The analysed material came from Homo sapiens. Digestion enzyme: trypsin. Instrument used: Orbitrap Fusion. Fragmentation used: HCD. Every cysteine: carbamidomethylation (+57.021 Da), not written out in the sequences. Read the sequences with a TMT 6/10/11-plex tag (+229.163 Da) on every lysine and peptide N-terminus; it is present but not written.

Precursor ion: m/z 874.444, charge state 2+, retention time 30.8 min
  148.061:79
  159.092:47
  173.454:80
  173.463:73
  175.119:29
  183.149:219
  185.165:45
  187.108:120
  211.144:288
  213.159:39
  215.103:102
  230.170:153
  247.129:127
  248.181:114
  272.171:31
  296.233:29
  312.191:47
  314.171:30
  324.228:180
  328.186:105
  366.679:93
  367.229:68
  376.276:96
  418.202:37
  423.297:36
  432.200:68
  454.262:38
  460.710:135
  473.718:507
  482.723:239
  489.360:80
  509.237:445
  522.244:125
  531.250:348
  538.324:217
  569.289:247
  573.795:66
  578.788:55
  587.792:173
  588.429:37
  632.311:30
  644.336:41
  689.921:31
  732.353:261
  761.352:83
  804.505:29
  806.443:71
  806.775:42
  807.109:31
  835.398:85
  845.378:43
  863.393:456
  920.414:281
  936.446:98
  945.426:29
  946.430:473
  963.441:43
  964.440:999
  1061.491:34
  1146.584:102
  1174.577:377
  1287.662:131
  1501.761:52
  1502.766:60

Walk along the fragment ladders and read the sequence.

Precursor m/z 874.444, charge 2+, neutral mass 1746.873 Da.

b ions read from the N-terminal end; the starting point is a proton (1.007):
b1 367.229: +366.222 = H with the terminal +229.16
b2 454.262: +87.033 = S
b3 569.289: +115.027 = D
b4 732.353: +163.064 = Y
b5 863.393: +131.040 = M
b6 964.440: +101.047 = T
b7 1061.491: +97.051 = P
b8 1174.577: +113.086 = L/I
b9 1287.662: +113.085 = L/I
b11 1501.761: +214.099 = possibly D + V (order not shown)
MH+ minus water minus the last b ion: 228.11 = possibly D + L/I, or E + V, or M + P (order not shown)

From these steps alone: HSDYMTPLL[gap 214.099][gap 228.11]. Any L could be I.

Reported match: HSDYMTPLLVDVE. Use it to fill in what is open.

VD weighs 214.095, for the gap of 214.099.
VE weighs 228.111, for the gap of 228.11.
Calculated mass 1746.870 Da; observed 1746.873 Da.

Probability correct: 99%
Ions assigned:
148.061  y1 +E
247.129  y2 +V
367.229  b1 +H
454.262  b2 +S
569.289  b3 +D
732.353  b4 +Y
863.393  b5 +M
964.440  b6 +T
482.723  b6 2+
1061.491  b7 +P
531.250  b7 2+
1174.577  b8 +L
587.792  b8 2+
1287.662  b9 +L
644.336  b9 2+
1501.761  b11 +VD
845.378  b5-H2O
946.430  b6-H2O
473.718  b6-H2O 2+
522.244  b7-H2O 2+
578.788  b8-H2O 2+
835.398  a5
936.446  a6
1146.584  a8
183.149  internal PL-CO
185.165  internal LV-CO
187.108  internal VD-CO
211.144  internal PL
213.159  internal LV
215.103  internal VD
312.191  internal TPL
314.171  internal VDV
324.228  internal PLL
328.186  internal LVD
423.297  internal PLLV
538.324  internal PLLVD
230.170  whole tag
1502.766  b11 isotope